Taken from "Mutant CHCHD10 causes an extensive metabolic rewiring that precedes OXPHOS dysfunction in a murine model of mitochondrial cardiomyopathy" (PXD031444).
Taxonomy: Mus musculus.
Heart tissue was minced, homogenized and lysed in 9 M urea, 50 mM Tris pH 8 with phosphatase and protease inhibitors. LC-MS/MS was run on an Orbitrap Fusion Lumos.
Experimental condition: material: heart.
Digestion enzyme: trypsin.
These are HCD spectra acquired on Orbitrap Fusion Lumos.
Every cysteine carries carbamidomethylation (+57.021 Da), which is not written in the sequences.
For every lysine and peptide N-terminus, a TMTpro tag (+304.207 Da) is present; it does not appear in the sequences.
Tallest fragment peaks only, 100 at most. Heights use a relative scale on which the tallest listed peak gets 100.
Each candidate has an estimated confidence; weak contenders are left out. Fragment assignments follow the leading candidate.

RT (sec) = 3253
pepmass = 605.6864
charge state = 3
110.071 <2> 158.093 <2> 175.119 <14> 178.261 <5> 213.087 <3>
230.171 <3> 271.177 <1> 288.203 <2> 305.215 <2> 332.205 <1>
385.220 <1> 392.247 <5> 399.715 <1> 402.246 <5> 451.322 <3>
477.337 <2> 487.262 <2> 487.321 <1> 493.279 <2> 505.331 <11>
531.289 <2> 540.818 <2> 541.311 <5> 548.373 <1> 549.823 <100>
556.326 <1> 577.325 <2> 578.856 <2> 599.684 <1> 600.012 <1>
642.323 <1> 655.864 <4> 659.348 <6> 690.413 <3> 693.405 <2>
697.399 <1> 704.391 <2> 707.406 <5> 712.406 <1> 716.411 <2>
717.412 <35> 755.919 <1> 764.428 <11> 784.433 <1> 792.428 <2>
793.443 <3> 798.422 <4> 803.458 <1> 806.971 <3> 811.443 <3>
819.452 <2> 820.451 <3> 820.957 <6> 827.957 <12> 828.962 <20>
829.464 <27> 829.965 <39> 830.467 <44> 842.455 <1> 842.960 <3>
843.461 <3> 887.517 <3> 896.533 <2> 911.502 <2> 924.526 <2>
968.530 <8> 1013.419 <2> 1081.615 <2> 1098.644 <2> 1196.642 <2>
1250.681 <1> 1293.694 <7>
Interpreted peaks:
* 158.093 = y1-17
* 175.119 = y1
* 213.087 = int PD
* 271.177 = y2-17
* 288.203 = y2
* 305.215 = tag ion
* 385.220 = y3-17
* 392.247 = b1
* 399.715 = y6-17(2+)
* 402.246 = y3
* 477.337 = a2
* 487.321 = b2-18
* 493.279 = y8(2+)
* 505.331 = b2
* 531.289 = y4
* 540.818 = y9-18(2+)
* 541.311 = y9-17(2+)
* 549.823 = y9(2+)
* 578.856 = b8(2+)
* 599.684 = prec-18(3+)
* 600.012 = prec-17(3+)
* 642.323 = y5-17
* 655.864 = y11(2+)
* 659.348 = y5
* 707.406 = b10(2+)
* 712.406 = y12(2+)
* 717.412 = b4
* 755.919 = b11-17(2+)
* 764.428 = b11(2+)
* 798.422 = y6-17
* 887.517 = b6
* 911.502 = y7-17
* 968.530 = y8-17
* 1081.615 = y9-17
* 1098.644 = y9
* 1196.642 = y10-17
* 1293.694 = y11-17
Ranked matches:
* SLPDLGLRQENIR	0.99
Mods: only the fixed ones
Formula: C72[13C]7H136N22[15N]2O24
Explained intensity: 55%
Bond coverage: 10 of 12
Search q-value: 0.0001
Observed mass: 1814.037 Da
Stretches of unproven order: P3-D4, L7-R8